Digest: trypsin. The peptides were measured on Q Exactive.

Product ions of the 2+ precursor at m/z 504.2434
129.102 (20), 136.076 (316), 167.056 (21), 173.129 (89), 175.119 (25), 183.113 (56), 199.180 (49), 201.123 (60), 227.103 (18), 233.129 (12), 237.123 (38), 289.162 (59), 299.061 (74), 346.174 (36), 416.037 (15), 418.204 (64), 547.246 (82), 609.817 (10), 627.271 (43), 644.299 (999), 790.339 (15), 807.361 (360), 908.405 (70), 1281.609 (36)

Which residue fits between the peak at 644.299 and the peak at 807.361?
Subtraction gives 163.062, which matches the residue mass of tyrosine (Y) (163.063).

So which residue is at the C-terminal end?
Arginine, R.

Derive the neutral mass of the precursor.
1006.472 Da, where the mass equals 2 times (m/z − 1.00728).

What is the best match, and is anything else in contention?
1. VTYPEENR | confident

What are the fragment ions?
{"136.076": "Imm-Y", "173.129": "a(2)", "175.119": "y(1)", "183.113": "b(2)-H2O", "201.123": "b(2)", "227.103": "internal PE", "289.162": "y(2)", "346.174": "b(3)-H2O", "418.204": "y(3)", "547.246": "y(4)", "627.271": "y(5)-NH3", "644.299": "y(5)", "790.339": "y(6)-NH3", "807.361": "y(6)", "908.405": "y(7)"}

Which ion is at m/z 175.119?
m/z 175.119 = y(1); the last residue (R), charge 1+.

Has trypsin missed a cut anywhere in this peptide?
The peptide contains none.

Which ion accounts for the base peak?
m/z 644.299 = y(5); the last 5 residues (PEENR), charge 1+.